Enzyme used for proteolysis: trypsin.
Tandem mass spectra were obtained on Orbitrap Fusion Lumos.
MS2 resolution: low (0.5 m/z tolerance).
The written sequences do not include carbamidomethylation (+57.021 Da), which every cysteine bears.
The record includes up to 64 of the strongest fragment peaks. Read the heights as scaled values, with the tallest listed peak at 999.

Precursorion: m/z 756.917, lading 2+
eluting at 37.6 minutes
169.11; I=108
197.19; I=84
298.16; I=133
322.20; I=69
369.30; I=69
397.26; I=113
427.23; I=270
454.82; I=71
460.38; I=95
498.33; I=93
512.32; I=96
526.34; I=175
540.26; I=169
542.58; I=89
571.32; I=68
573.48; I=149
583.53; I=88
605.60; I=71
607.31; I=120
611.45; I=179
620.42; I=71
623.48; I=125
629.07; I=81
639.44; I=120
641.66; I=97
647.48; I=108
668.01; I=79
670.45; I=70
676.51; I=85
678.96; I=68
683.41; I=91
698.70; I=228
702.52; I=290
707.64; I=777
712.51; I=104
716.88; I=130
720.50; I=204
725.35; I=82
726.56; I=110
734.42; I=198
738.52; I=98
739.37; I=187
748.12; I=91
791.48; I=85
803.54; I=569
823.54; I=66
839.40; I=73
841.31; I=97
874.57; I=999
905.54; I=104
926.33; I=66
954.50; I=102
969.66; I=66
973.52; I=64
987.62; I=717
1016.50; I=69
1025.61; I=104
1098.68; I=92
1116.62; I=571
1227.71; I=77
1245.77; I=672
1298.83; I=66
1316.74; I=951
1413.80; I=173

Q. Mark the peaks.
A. 460.38 is y4; 573.48 is y5; 702.52 is y6; 803.54 is y7; 874.57 is y8; 987.62 is y9; 1116.62 is y10; 1245.77 is y11; 623.48 is y11++; 1316.74 is y12; 1413.80 is y13; 707.64 is y13++; 197.19 is b2; 397.26 is b4; 526.34 is b5; 639.44 is b6; 969.66 is y9-H2O; 1098.68 is y10-H2O; 1227.71 is y11-H2O; 1298.83 is y12-H2O; 169.11 is a2; 369.30 is a4; 498.33 is a5; 611.45 is a6; 1025.61 is a10; 748.12 is p-H2O++

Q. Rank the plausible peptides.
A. VPAEELATELTALR (99%)